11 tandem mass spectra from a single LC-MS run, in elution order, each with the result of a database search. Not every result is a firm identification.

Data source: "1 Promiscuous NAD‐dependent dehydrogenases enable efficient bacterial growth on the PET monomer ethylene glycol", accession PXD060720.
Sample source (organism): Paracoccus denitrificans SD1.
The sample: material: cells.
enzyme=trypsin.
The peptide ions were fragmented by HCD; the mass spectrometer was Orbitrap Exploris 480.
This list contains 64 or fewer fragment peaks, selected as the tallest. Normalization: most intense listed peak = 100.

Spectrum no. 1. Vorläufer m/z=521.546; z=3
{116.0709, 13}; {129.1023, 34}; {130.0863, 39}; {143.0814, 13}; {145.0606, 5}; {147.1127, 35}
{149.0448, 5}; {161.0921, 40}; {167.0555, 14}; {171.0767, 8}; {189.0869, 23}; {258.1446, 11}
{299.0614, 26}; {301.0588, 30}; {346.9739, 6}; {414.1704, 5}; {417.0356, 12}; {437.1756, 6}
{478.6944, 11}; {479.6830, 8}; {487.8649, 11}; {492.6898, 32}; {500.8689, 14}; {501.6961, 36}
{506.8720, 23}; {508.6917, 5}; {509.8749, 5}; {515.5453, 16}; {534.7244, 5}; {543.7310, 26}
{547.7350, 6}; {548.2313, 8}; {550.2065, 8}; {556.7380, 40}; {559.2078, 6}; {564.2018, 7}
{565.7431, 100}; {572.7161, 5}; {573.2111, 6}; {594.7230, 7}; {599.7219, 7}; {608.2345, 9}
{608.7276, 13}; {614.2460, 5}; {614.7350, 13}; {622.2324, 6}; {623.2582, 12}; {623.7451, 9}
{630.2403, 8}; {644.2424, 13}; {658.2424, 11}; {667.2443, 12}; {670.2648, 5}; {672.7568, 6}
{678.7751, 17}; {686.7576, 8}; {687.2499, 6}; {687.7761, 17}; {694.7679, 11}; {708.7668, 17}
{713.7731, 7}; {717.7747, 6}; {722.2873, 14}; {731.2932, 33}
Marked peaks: no ion series assigned
Hits: unknown
Precursor neutral mass: 1561.616 Da

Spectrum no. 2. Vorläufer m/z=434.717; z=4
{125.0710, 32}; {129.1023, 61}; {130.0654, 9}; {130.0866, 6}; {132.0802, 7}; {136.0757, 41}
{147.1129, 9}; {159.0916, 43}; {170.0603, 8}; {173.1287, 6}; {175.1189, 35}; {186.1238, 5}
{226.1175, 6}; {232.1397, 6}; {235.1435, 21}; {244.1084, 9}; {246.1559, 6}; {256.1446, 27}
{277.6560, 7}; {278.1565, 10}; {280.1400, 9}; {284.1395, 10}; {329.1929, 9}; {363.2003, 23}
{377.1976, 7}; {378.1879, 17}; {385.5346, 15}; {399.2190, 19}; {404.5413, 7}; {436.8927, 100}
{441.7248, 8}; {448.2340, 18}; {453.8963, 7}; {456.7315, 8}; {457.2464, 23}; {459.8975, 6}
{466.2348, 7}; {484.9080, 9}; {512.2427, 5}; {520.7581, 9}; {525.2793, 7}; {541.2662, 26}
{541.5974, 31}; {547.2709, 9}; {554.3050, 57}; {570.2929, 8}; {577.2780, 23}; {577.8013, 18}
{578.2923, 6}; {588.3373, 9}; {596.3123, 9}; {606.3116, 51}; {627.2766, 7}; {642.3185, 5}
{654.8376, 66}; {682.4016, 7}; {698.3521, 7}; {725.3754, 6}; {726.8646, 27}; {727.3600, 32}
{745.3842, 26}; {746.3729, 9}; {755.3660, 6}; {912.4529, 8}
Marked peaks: 175.1189 -> y1, 329.1929 -> y3, 457.2464 -> y4, 554.3050 -> y5, 277.6560 -> y5^2, 682.4016 -> y6, 399.2190 -> y7^2, 912.4529 -> y8, 456.7315 -> y8^2, 577.8013 -> y11^2, 385.5346 -> y11^3, 606.3116 -> y12^2, 404.5413 -> y12^3, 654.8376 -> y13^2, 436.8927 -> y13^3, 698.3521 -> y14^2, 726.8646 -> y15^2, 484.9080 -> y15^3, 284.1395 -> b2, 256.1446 -> a2, 186.1238 -> internal GK, 226.1175 -> internal PQ, 244.1084 -> internal WG, 512.2427 -> internal PGGGKD, 159.0916 -> immonium W, 727.3600 -> y15^2 iso1
Hits:
1) PWGSPGGGKDDKPQGPR [0.99]
Modifications: none
Theoretical neutral mass: 1734.8438 Da
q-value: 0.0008
Species: Paracoccus denitrificans
Precursor neutral mass: 1734.839 Da

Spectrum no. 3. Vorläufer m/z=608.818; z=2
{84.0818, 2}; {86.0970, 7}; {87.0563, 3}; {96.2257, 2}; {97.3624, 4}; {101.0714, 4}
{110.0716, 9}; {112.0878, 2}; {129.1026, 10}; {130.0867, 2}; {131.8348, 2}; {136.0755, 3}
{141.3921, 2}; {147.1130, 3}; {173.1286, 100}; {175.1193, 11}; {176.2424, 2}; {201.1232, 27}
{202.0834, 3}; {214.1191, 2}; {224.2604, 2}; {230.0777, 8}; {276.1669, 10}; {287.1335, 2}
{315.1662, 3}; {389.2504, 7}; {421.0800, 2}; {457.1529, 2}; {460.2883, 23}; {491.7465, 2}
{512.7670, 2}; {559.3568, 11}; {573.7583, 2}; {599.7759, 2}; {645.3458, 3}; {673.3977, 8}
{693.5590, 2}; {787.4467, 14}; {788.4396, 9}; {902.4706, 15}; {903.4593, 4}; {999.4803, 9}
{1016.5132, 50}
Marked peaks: 175.1193 -> y1, 276.1669 -> y2, 389.2504 -> y3, 460.2883 -> y4, 559.3568 -> y5, 673.3977 -> y6, 787.4467 -> y7, 902.4706 -> y8, 1016.5132 -> y9, 201.1232 -> b2, 315.1662 -> b3, 999.4803 -> y9-NH3, 173.1286 -> a2, 202.0834 -> internal ND-CO, 214.1191 -> internal VN, 230.0777 -> internal ND, 86.0970 -> immonium L/I, 87.0563 -> immonium N, 112.0878 -> immonium R-NH3
Hits:
1) TVNDNNVALTR [0.99]
Modifications: none
Theoretical neutral mass: 1215.6208 Da
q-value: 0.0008
Precursor neutral mass: 1215.621 Da

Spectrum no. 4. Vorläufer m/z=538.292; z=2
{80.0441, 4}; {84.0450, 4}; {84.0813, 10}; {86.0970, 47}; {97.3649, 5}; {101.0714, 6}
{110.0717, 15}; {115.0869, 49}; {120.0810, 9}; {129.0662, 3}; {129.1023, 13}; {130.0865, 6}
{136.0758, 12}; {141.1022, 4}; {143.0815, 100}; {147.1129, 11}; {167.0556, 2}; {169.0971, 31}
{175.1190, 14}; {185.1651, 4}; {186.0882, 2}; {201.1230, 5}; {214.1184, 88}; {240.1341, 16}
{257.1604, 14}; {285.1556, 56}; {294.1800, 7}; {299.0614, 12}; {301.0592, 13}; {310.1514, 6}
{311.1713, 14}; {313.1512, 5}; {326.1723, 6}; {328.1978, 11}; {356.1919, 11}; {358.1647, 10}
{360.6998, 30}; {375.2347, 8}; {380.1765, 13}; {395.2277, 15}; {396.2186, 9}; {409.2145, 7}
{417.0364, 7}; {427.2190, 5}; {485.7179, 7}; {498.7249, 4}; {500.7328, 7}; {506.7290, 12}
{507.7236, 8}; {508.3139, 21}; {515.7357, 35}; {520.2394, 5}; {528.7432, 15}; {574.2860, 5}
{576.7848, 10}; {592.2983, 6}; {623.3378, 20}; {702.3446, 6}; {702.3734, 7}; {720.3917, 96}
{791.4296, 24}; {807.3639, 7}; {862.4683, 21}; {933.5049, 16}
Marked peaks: 147.1129 -> y1, 294.1800 -> y2, 395.2277 -> y3, 508.3139 -> y4, 623.3378 -> y5, 720.3917 -> y6, 360.6998 -> y6^2, 791.4296 -> y7, 396.2186 -> y7^2, 862.4683 -> y8, 933.5049 -> y9, 143.0815 -> b2, 214.1184 -> b3, 285.1556 -> b4, 356.1919 -> b5, 129.1023 -> y1-H2O, 130.0865 -> y1-NH3, 115.0869 -> a2, 257.1604 -> a4, 328.1978 -> a5, 141.1022 -> internal AP-CO, 169.0971 -> internal AP, 240.1341 -> internal AAP, 311.1713 -> internal AAAP, 326.1723 -> internal PN(+0.98)L, 427.2190 -> internal PN(+0.98)LT, 574.2860 -> internal PN(+0.98)LTF, 84.0813 -> immonium K-NH3, 86.0970 -> immonium L/I, 120.0810 -> immonium F
Hits:
1) AAAAAPN(+0.98)LTFK [0.99]
Modifications: deamidation on N7
Theoretical neutral mass: 1074.5710 Da
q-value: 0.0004
Species: Paracoccus denitrificans
Precursor neutral mass: 1074.569 Da

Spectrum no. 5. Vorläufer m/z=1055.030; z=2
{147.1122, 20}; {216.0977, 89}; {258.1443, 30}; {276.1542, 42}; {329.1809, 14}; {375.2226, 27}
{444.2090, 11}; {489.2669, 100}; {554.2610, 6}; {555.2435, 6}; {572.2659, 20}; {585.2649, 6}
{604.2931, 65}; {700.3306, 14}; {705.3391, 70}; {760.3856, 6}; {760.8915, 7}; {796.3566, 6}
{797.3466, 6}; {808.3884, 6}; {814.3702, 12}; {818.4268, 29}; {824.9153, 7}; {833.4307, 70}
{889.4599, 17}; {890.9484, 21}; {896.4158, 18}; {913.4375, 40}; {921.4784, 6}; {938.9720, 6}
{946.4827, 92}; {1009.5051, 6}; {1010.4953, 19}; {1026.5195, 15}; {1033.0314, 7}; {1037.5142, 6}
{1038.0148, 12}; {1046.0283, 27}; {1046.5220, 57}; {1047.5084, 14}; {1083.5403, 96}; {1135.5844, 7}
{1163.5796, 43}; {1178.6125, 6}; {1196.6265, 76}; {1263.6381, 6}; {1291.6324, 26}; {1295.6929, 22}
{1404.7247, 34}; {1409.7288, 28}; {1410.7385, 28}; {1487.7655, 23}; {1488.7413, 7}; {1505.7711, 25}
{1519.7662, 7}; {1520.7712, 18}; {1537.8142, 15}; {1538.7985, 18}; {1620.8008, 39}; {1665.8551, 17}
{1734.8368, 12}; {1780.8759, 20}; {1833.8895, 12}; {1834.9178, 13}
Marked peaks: 147.1122 -> y1, 276.1542 -> y2, 375.2226 -> y3, 489.2669 -> y4, 604.2931 -> y5, 705.3391 -> y6, 818.4268 -> y7, 889.4599 -> y8, 946.4827 -> y9, 1083.5403 -> y10, 1196.6265 -> y11, 1295.6929 -> y12, 1409.7288 -> y13, 1537.8142 -> y14, 1665.8551 -> y16, 833.4307 -> y16^2, 1780.8759 -> y17, 890.9484 -> y17^2, 216.0977 -> b2, 329.1809 -> b3, 444.2090 -> b4, 572.2659 -> b6, 700.3306 -> b7, 814.3702 -> b8, 913.4375 -> b9, 1026.5195 -> b10, 1163.5796 -> b11, 1291.6324 -> b13, 1404.7247 -> b14, 1505.7711 -> b15, 1620.8008 -> b16, 1734.8368 -> b17, 1833.8895 -> b18, 258.1443 -> y2-H2O, 1178.6125 -> y11-H2O, 1519.7662 -> y14-H2O, 1520.7712 -> y14-NH3, 760.3856 -> y14-H2O^2, 760.8915 -> y14-NH3^2, 824.9153 -> y16-NH3^2, 938.9720 -> y18-NH3^2, 554.2610 -> b6-H2O, 555.2435 -> b6-NH3, 796.3566 -> b8-H2O, 797.3466 -> b8-NH3, 896.4158 -> b9-NH3, 1009.5051 -> b10-NH3, 1487.7655 -> b15-H2O, 1488.7413 -> b15-NH3, 1135.5844 -> a11, 1263.6381 -> a13, 1046.0283 -> precursor-H2O^2, 1046.5220 -> precursor-NH3^2, 1410.7385 -> y13 iso1
Hits:
1) TNIDGAQNVIHGAITN(+0.98)NVEK [0.98]
Modifications: deamidation on N16
Theoretical neutral mass: 2108.0498 Da
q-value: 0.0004
Species: Paracoccus denitrificans
Precursor neutral mass: 2108.045 Da

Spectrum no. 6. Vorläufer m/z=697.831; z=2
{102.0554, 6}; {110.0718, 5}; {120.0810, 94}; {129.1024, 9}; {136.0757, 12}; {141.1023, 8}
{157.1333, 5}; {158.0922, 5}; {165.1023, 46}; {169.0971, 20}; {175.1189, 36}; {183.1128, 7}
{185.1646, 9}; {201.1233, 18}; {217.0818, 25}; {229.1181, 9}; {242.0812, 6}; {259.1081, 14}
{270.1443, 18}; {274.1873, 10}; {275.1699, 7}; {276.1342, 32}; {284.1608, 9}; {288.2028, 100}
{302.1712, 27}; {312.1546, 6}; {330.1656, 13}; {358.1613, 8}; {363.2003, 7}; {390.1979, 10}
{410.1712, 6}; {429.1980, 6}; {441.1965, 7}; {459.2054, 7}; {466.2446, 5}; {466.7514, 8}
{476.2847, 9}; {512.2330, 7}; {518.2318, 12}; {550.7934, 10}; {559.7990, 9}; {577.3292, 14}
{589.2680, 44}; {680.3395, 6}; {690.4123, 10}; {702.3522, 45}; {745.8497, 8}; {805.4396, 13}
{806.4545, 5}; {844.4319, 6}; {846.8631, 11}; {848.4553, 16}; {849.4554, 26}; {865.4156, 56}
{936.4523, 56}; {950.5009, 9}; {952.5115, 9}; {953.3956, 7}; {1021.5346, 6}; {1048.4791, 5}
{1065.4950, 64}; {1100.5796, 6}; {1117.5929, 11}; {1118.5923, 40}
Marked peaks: 175.1189 -> y1, 518.2318 -> y4, 589.2680 -> y5, 702.3522 -> y6, 865.4156 -> y7, 936.4523 -> y8, 1065.4950 -> y9, 217.0818 -> b2, 330.1656 -> b3, 459.2054 -> b4, 158.0922 -> y1-NH3, 312.1546 -> b3-H2O, 441.1965 -> b4-H2O, 512.2330 -> b5-H2O, 302.1712 -> a3, 358.1613 -> internal N(+0.98)LE, 429.1980 -> internal N(+0.98)LEA, 102.0554 -> immonium E, 136.0757 -> immonium Y
Hits:
1) TN(+0.98)LEAYIANNDR [0.99]
Modifications: deamidation on N2
Theoretical neutral mass: 1393.6474 Da
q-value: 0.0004
Species: Paracoccus denitrificans
Precursor neutral mass: 1393.647 Da

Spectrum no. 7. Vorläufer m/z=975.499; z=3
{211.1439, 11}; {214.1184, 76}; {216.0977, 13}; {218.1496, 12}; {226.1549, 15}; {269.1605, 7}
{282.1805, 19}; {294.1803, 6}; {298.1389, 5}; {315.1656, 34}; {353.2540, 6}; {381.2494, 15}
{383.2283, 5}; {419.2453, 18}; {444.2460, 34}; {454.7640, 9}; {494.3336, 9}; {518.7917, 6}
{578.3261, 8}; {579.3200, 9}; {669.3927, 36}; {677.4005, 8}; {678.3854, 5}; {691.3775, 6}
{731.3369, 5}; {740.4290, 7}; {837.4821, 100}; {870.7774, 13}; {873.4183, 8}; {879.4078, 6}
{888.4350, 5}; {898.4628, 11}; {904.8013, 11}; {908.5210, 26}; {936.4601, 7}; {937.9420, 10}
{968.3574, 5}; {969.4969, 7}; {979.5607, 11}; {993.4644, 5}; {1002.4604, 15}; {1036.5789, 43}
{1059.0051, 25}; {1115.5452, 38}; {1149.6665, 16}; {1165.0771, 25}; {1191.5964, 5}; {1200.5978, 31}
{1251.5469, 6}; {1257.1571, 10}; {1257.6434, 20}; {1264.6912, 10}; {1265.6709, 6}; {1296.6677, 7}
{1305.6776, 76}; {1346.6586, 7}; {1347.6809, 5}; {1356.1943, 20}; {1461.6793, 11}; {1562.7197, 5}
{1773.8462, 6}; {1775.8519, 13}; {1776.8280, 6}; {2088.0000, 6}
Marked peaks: 218.1496 -> y2, 444.2460 -> y4, 669.3927 -> y6, 740.4290 -> y7, 837.4821 -> y8, 419.2453 -> y8^2, 908.5210 -> y9, 454.7640 -> y9^2, 979.5607 -> y10, 1036.5789 -> y11, 518.7917 -> y11^2, 1149.6665 -> y12, 1264.6912 -> y13, 873.4183 -> y18^2, 937.9420 -> y19^2, 1002.4604 -> y20^2, 1059.0051 -> y21^2, 1115.5452 -> y22^2, 1165.0771 -> y23^2, 1200.5978 -> y24^2, 1305.6776 -> y26^2, 870.7774 -> y26^3, 1356.1943 -> y27^2, 214.1184 -> b2, 315.1656 -> b3, 2088.0000 -> b21, 993.4644 -> y20-H2O^2, 1191.5964 -> y24-H2O^2, 1296.6677 -> y26-H2O^2, 1347.6809 -> y27-NH3^2, 298.1389 -> b3-NH3, 578.3261 -> b6-H2O, 579.3200 -> b6-NH3, 677.4005 -> b7-H2O, 678.3854 -> b7-NH3, 969.4969 -> precursor-H2O^3, 211.1439 -> internal PI, 216.0977 -> internal NT, 226.1549 -> internal PK, 282.1805 -> internal PIA, 381.2494 -> internal PIAV, 383.2283 -> internal TPIA, 494.3336 -> internal PIAVL
Hits:
1) VNTPIAVLLEEGESADDIGAAPAPKPEAK, carrying a sodium ion in place of a proton (+21.982 Da) at an undetermined site [0.90]
Species: Paracoccus denitrificans
Precursor neutral mass: 2923.475 Da

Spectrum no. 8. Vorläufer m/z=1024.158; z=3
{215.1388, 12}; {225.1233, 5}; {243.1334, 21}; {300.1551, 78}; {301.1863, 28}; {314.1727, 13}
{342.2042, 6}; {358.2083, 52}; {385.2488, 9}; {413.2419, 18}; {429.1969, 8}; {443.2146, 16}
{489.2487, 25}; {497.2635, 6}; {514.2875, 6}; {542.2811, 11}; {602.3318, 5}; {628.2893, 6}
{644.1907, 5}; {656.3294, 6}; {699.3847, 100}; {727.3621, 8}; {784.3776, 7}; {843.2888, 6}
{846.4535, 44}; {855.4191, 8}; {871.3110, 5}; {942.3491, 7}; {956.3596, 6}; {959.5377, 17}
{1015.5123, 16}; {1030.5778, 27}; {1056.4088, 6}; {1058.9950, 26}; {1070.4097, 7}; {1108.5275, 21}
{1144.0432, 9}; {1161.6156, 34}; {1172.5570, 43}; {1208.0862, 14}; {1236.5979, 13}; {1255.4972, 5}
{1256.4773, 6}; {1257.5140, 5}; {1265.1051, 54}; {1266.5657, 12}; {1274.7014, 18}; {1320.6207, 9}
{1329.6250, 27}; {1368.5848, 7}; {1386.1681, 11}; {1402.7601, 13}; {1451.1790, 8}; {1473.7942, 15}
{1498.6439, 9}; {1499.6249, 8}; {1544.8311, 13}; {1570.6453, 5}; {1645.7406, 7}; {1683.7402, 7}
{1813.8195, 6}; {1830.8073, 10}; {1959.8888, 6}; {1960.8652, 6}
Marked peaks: 301.1863 -> y3, 358.2083 -> y4, 489.2487 -> y5, 602.3318 -> y6, 699.3847 -> y7, 846.4535 -> y8, 959.5377 -> y9, 1030.5778 -> y10, 1161.6156 -> y11, 1274.7014 -> y12, 1402.7601 -> y13, 1473.7942 -> y14, 1544.8311 -> y15, 1058.9950 -> y21^2, 1108.5275 -> y22^2, 1144.0432 -> y23^2, 1172.5570 -> y24^2, 1208.0862 -> y25^2, 1236.5979 -> y26^2, 1265.1051 -> y27^2, 1329.6250 -> y28^2, 1386.1681 -> y29^2, 300.1551 -> b3, 413.2419 -> b4, 542.2811 -> b5, 656.3294 -> b7, 727.3621 -> b8, 784.3776 -> b9, 855.4191 -> b10, 1320.6207 -> y28-H2O^2, 514.2875 -> a5, 215.1388 -> internal EL-CO, 225.1233 -> internal EL-H2O, 243.1334 -> internal EL, 314.1727 -> internal AEL, 429.1969 -> internal ELEG, 443.2146 -> internal AELE
Hits:
1) VAELEGGAGAVCCS[-18.0106]SGH[+15.9949]AAQIMALFPLMGPGK [0.40]
Precursor neutral mass: 3069.452 Da

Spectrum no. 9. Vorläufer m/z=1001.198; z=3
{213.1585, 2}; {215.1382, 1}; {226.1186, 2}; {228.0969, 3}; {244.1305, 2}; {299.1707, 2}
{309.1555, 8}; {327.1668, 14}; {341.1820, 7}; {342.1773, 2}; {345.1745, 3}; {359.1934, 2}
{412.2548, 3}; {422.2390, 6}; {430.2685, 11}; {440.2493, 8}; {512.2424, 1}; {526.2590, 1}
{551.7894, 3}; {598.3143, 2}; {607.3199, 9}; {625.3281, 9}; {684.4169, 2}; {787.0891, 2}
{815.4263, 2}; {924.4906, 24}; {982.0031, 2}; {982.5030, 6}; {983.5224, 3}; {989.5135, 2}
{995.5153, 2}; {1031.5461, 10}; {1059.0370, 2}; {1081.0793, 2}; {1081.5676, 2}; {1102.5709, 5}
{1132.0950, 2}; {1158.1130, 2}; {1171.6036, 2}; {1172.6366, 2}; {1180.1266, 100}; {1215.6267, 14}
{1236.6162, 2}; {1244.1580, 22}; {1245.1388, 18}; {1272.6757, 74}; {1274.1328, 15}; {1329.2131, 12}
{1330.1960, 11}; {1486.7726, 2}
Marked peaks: 1102.5709 -> y9, 551.7894 -> y9^2, 924.4906 -> y16^2, 982.0031 -> y17^2, 1031.5461 -> y18^2, 1081.0793 -> y19^2, 1180.1266 -> y21^2, 1215.6267 -> y22^2, 1244.1580 -> y23^2, 1272.6757 -> y24^2, 1329.2131 -> y25^2, 244.1305 -> b3, 345.1745 -> b4, 1171.6036 -> y21-NH3^2, 226.1186 -> b3-H2O, 327.1668 -> b4-H2O, 440.2493 -> b5-H2O, 625.3281 -> b8-H2O, 995.5153 -> precursor-NH3^3, 213.1585 -> internal VL, 215.1382 -> internal TI, 299.1707 -> internal IGGA, 359.1934 -> internal GSTI
Hits:
1) VGSTIGGAPTVVN(+0.98)GVVYVLDREQTGWAVR [0.90]
Modifications: deamidation on N13
Theoretical neutral mass: 3000.5669 Da
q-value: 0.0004
Species: Paracoccus denitrificans
Precursor neutral mass: 3000.572 Da

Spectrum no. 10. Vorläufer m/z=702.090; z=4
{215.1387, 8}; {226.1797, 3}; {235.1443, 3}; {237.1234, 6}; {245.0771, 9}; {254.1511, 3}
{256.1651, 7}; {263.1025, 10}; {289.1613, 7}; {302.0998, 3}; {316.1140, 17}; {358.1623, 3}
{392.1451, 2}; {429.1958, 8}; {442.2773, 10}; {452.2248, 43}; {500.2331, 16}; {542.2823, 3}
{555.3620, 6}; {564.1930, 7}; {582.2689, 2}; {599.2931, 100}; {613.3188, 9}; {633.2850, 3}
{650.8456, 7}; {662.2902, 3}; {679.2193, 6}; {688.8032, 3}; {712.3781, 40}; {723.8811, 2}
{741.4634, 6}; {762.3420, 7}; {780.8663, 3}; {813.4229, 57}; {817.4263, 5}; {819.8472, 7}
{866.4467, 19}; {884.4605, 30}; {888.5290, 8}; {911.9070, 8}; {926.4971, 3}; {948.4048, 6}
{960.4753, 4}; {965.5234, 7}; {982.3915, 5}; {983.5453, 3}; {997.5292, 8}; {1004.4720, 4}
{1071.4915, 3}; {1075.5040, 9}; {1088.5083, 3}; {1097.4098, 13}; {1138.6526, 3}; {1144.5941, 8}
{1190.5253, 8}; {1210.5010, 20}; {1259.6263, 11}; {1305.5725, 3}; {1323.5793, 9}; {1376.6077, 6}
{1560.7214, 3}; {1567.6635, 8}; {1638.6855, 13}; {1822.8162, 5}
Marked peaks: 289.1613 -> y2, 452.2248 -> y3, 599.2931 -> y4, 712.3781 -> y5, 813.4229 -> y6, 884.4605 -> y7, 256.1651 -> b3, 500.2331 -> b5, 613.3188 -> b6, 997.5292 -> b9, 1144.5941 -> b10, 1259.6263 -> b11, 1560.7214 -> b14, 780.8663 -> b14^2, 1822.8162 -> b16, 911.9070 -> b16^2, 582.2689 -> y4-NH3, 866.4467 -> y7-H2O, 965.5234 -> y8-H2O, 1088.5083 -> y18-NH3^2, 215.1387 -> internal TL, 245.0771 -> internal DE, 263.1025 -> internal FD, 302.0998 -> internal N(+0.98)GE, 316.1140 -> internal ADE, 358.1623 -> internal DEI, 392.1451 -> internal EFD, 429.1958 -> internal IADE
Hits:
1) AIADEILDRFDN(+0.98)GEFDVATLFYNR [0.40]
Precursor neutral mass: 2804.331 Da

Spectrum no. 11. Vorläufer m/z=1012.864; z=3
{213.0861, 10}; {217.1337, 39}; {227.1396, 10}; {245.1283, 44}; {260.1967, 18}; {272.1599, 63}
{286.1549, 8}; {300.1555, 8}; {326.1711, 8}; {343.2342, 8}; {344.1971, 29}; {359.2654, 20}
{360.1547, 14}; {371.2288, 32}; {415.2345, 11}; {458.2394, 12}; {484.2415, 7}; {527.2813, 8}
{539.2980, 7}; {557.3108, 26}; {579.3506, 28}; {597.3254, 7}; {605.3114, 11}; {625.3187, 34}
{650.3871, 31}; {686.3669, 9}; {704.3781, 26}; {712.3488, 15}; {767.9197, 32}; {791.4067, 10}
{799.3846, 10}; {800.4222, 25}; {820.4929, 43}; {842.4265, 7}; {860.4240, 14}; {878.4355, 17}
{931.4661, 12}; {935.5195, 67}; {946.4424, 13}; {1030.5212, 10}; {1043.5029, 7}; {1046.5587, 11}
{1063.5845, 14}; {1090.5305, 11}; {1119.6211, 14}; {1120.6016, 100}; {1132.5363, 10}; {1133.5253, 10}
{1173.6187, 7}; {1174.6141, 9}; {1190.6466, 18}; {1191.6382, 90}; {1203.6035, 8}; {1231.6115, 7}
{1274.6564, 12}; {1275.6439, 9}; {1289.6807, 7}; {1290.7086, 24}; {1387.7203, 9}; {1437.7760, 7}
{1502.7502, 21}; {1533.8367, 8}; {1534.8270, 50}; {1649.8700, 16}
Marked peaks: 260.1967 -> y2, 359.2654 -> y3, 579.3506 -> y5, 650.3871 -> y6, 820.4929 -> y8, 935.5195 -> y9, 1063.5845 -> y10, 1120.6016 -> y11, 1191.6382 -> y12, 1290.7086 -> y13, 1437.7760 -> y14, 1534.8270 -> y15, 767.9197 -> y15^2, 1649.8700 -> y16, 272.1599 -> b3, 371.2288 -> b4, 557.3108 -> b5, 704.3781 -> b6, 791.4067 -> b7, 878.4355 -> b8, 1090.5305 -> b10, 1203.6035 -> b11, 1274.6564 -> b12, 1387.7203 -> b13, 1502.7502 -> b14, 1046.5587 -> y10-NH3, 1174.6141 -> y12-NH3, 539.2980 -> b5-H2O, 686.3669 -> b6-H2O, 860.4240 -> b8-H2O, 343.2342 -> a4, 213.0861 -> internal PD, 217.1337 -> internal PF-CO, 245.1283 -> internal PF, 286.1549 -> internal VW, 300.1555 -> internal DLA, 326.1711 -> internal PDL, 344.1971 -> internal PFV, 360.1547 -> internal DPF, 415.2345 -> internal PFVA, 625.3187 -> internal PDLALD
Hits:
1) TAVVWFSSPDLALDPFVAGQN(+0.98)GIAGYVLK [0.99]
Modifications: deamidation on N21
Theoretical neutral mass: 3035.5644 Da
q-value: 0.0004
Species: Paracoccus denitrificans
Precursor neutral mass: 3035.570 Da